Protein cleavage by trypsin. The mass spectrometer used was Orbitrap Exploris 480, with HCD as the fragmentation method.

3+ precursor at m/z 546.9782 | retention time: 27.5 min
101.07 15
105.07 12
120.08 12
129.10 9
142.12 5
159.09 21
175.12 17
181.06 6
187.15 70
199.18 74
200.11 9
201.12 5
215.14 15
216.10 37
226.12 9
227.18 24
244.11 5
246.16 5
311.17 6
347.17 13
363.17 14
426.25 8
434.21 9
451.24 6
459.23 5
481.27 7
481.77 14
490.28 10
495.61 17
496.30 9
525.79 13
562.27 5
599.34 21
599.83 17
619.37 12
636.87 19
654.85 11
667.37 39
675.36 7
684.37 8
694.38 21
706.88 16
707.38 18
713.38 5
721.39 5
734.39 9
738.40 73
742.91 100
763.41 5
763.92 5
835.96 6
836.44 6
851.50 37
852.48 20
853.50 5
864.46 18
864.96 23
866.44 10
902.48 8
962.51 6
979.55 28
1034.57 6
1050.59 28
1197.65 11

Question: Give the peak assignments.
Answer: 175.12 y(1) | 246.16 y(2) | 496.30 y(4) | 667.37 y(6) | 738.40 y(7) | 851.50 y(8) | 426.25 y(8) 2+ | 979.55 y(9) | 490.28 y(9) 2+ | 1050.59 y(10) | 525.79 y(10) 2+ | 1197.65 y(11) | 599.34 y(11) 2+ | 706.88 y(13) 2+ | 763.41 y(14) 2+ | 227.18 b(2) | 721.39 y(7)-NH3 | 962.51 y(9)-NH3 | 481.77 y(9)-NH3 2+ | 654.85 y(12)-NH3 2+ | 199.18 a(2) | 200.11 int AQ | 201.12 int LS | 216.10 int SQ | 347.17 int QFA | 363.17 int SQF | 434.21 int SQFA | 101.07 Imm-Q | 120.08 Imm-F | 707.38 y(13) 2+ iso1 | 763.92 y(14) 2+ iso1

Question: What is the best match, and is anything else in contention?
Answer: ILSQFAQLAGNHLAR
Est. probability: 99%

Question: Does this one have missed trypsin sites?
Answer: No site was missed.